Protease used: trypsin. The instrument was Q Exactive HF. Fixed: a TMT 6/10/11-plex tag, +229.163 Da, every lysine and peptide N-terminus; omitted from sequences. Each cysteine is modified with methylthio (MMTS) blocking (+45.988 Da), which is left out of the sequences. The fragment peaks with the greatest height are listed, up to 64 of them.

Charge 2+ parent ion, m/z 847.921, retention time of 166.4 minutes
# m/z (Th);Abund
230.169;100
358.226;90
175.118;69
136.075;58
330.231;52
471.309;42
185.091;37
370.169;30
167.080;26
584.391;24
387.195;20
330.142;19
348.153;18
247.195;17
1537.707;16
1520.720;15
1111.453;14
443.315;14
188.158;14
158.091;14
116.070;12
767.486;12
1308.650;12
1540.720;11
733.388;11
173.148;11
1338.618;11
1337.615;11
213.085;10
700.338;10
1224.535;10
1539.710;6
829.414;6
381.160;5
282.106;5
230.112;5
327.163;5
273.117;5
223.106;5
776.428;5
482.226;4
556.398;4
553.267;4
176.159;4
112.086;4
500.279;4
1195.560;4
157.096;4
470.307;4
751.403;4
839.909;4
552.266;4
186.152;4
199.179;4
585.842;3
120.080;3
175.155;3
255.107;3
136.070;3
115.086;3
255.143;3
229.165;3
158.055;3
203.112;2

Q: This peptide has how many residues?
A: A total of 12 residues.

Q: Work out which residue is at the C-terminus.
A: Arginine, i.e. R.

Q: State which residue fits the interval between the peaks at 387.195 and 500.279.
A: The gap amounts to 113.084; the matching residue is leucine or isoleucine (L/I) at residue mass 113.084.

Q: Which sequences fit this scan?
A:
* QLICDPSYIPDR - 0.99

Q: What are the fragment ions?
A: 112.086 R-NH3 immonium | 136.075 Y immonium | 157.096 PS-CO internal | 158.091 y1-NH3 | 167.080 PS-H2O internal | 175.118 y1 | 185.091 PS internal | 213.085 DP internal | 230.169 intact tag | 273.117 y2-NH3 | 330.142 PSY-H2O internal | 330.231 a1 | 348.153 PSY internal | 358.226 b1 | 370.169 y3-NH3 | 387.195 y3 | 443.315 a2 | 471.309 b2 | 500.279 y4 | 556.398 a3 | 584.391 b3 | 733.388 b4 | 829.414 y7-H2O | 1111.453 y9 | 1195.560 b8 | 1224.535 y10 | 1308.650 b9 | 1337.615 y11 | 1338.618 y11 isotope | 1520.720 b11

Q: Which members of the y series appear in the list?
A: y1, y3, y4, y9, y10 and y11.

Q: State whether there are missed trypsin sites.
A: None.

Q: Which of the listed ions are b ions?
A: b1, b2, b3, b4, b8, b9 and b11.